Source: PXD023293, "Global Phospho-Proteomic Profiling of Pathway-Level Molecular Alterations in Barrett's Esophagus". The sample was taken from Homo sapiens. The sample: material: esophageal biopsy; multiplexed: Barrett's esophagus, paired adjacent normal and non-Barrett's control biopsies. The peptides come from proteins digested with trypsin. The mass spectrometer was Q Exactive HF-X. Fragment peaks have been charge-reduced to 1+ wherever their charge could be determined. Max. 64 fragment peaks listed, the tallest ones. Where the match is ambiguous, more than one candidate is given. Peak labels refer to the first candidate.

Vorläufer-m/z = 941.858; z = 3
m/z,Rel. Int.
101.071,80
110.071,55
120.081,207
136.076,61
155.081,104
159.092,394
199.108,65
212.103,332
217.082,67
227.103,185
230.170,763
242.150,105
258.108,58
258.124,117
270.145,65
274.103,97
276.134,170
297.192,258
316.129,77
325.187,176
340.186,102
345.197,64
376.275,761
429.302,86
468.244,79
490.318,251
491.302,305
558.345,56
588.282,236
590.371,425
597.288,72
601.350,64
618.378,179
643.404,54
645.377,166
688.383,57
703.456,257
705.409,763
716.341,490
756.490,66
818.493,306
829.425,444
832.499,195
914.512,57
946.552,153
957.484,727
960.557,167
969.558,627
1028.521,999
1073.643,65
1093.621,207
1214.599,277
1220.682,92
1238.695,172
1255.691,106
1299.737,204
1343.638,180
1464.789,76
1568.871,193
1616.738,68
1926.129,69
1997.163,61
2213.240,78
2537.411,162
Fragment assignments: tag ion 230.17, y1 376.28, y3 590.37, int(PGG) 212.10, y2 491.30, y4 703.46, y9 1299.74, y5 832.50, y12 1568.87, int(IPGG) 325.19, y6 960.56, int(SEAK[TMT6plex]) 645.38, y20 2537.41, b10 1255.69, int(PEI) 340.19, y19^2+ 1220.68, imm Q 101.07, int(PEIQ) 468.24, y16 2213.24, int(PEIQE) 597.29, y13 1926.13, y7 1073.64, int(PAT) 270.15, y14 1997.16, int(EAK[TMT6plex]) 558.35
Call: [Acetyl]-MIPGGLSEAK[TMT6plex]PATPEIQEIVDK[TMT6plex]
ID confidence: secure, 99%
Mods: acetylation on the N-terminus, a TMT 6/10/11-plex tag on K10 and a TMT 6/10/11-plex tag on K22
Formula: C120[13C]8H213N27[15N]2O39S
Calculated monoisotopic mass: 2822.5505 Da
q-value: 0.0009
Observed mass: 2822.552 Da
Stretches of unproven order: M1-I2, G4-L6, S7-E8, P11-T13, P14-E15